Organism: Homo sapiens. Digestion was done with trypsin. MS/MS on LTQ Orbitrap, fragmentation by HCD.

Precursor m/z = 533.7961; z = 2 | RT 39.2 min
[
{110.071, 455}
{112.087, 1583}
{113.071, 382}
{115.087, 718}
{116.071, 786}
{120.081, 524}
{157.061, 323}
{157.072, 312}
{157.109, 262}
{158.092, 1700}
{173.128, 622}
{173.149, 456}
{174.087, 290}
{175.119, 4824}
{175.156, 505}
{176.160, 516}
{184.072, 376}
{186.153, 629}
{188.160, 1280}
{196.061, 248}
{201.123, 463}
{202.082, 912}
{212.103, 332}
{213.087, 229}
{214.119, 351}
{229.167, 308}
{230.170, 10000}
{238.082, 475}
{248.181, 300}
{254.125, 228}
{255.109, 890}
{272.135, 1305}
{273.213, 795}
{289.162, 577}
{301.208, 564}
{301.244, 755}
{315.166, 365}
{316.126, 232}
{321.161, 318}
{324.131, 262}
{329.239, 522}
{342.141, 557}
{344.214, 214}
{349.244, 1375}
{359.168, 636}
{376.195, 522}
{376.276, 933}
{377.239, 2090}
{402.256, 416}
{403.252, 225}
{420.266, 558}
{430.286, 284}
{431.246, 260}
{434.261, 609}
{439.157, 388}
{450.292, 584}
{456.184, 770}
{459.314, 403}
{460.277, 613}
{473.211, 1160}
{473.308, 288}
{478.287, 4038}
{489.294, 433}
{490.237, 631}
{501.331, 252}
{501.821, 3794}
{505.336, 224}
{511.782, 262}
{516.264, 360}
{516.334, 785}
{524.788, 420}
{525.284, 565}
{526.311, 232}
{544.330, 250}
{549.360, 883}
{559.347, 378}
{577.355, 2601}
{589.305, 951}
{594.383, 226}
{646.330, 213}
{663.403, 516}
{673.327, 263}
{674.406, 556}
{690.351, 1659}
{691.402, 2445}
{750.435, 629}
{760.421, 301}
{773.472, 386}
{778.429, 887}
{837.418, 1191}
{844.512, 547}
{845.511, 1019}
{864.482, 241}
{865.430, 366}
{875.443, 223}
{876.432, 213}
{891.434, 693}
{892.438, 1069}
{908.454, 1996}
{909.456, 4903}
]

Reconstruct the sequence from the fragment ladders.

With a charge of 2+, the precursor at m/z 533.7961 amounts to 1065.578 Da as a neutral molecule.

In the y series, reading runs from the C-terminus and begins at water plus a proton (19.018):
y1 175.119: +156.101 = R
y2 289.162: +114.043 = N
y3 376.195: +87.033 = S
y4 490.237: +114.042 = N
y5 589.305: +99.068 = V
y6 690.351: +101.046 = T
Step from the last y ion to MH+: 376.23 = F with the terminal +229.16

b series | from N-terminus | start H+ (1.007):
b1 377.239: +376.232 = F with the terminal +229.16
b2 478.287: +101.048 = T
b3 577.355: +99.068 = V
b4 691.402: +114.047 = N
b5 778.429: +87.027 = S
From the last b ion to the whole peptide (MH+, less water): 270.15 = possibly N + R (order not shown)

Assigned peptide (tmt)-FTVNSNR, theoretical mass 1065.577 Da.

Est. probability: 99%
Fragment matches: 230.170 -> whole tag, 175.119 -> y1, 478.287 -> b2, 577.355 -> b3, 691.402 -> b4, 377.239 -> b1, 158.092 -> y1-NH3, 690.351 -> y6, 112.087 -> R-NH3 immonium, 349.244 -> a1, 272.135 -> y2-NH3, 473.211 -> y4-NH3, 589.305 -> y5, 778.429 -> b5, 549.360 -> a3, 359.168 -> y3-NH3, 490.237 -> y4, 750.435 -> a5, 460.277 -> b2-H2O, 450.292 -> a2, 289.162 -> y2, 525.284 -> parent-NH3^2, 120.081 -> F immonium, 376.195 -> y3, 663.403 -> a4, 524.788 -> parent-H2O^2, 559.347 -> b3-H2O, 315.166 -> int. TVN, 760.421 -> b5-H2O, 673.327 -> y6-NH3, 157.109 -> y1-H2O, 316.126 -> int. NSN, 875.443 -> b6-NH3